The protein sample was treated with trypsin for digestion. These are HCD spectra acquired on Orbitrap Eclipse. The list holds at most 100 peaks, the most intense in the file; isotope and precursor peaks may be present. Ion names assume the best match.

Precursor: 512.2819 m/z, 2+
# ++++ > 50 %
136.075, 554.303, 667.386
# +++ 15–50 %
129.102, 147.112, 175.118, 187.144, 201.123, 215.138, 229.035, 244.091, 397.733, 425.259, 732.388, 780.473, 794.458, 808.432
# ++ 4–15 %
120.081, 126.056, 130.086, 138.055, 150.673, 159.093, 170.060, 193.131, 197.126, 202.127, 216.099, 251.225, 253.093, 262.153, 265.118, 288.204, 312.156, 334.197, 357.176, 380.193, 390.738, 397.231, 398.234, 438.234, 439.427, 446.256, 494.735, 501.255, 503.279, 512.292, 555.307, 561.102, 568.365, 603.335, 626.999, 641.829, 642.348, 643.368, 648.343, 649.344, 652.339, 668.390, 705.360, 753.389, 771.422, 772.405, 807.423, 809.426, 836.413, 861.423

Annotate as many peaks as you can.
y1 +R 175.118, y2 +I 288.204, y3 +H 425.259, y4 +E 554.303, y5 +L 667.386, y5(2+) 334.197, y6 +L 780.473, y6(2+) 390.738, b3 +GGE 244.091, b4 +L 357.176, y7-H2O(2+) 446.256, a3 216.099, precursor-H2O(2+) 503.279, internal LEH 380.193, y4 13C 555.307, y5 13C 668.390

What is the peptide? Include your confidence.
GGELLEHIR (99%)

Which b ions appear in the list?
b3 and b4.

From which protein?
Ribosomal protein S6 kinase alpha-4 (RPS6KA4, O75676), residues 488 to 496.